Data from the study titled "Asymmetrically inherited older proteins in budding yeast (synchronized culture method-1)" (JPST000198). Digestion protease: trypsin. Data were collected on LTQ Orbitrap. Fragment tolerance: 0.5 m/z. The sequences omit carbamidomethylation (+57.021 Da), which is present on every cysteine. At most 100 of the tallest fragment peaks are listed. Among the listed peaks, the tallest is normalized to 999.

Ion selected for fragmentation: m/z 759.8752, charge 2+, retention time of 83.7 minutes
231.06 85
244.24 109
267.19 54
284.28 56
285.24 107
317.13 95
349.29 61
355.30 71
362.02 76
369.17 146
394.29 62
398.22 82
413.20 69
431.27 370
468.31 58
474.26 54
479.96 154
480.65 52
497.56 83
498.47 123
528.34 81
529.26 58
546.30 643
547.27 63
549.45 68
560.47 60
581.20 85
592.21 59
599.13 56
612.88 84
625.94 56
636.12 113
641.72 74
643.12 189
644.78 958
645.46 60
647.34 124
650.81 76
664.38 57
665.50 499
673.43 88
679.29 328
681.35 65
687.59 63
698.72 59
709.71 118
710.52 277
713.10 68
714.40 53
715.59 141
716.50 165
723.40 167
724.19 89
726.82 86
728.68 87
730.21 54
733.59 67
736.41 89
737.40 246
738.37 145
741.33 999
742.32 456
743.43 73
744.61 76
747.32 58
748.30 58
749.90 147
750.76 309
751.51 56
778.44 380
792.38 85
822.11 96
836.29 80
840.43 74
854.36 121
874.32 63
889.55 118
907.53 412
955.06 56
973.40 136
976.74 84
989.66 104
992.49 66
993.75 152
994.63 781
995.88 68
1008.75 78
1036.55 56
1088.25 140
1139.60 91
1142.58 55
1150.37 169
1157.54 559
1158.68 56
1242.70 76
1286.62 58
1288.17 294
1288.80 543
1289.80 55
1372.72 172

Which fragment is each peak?
665.50 → y5
778.44 → y6
907.53 → y7
994.63 → y8
1157.54 → y9
1288.80 → y10
644.78 → y10++
710.52 → y11++
231.06 → b2
362.02 → b3
741.33 → b6
854.36 → b7
647.34 → y5-H2O
889.55 → y7-H2O
1139.60 → y9-H2O
723.40 → b6-H2O
836.29 → b7-H2O
750.76 → p-H2O++
742.32 → b6 isotope
1158.68 → y9 isotope
1289.80 → y10 isotope

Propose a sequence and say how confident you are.
VMMYSEILDFHK[Label:13C(6)]
Confidence: 99%
Also possible: none found

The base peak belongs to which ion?
The peak at m/z 741.33 belongs to b6, i.e. the first 6 residues (VMMYSE), charge 1+.

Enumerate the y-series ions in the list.
y5, y6, y7, y8, y9, y10 and y11.

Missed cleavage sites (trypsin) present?
It has none.

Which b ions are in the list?
b2, b3, b6 and b7.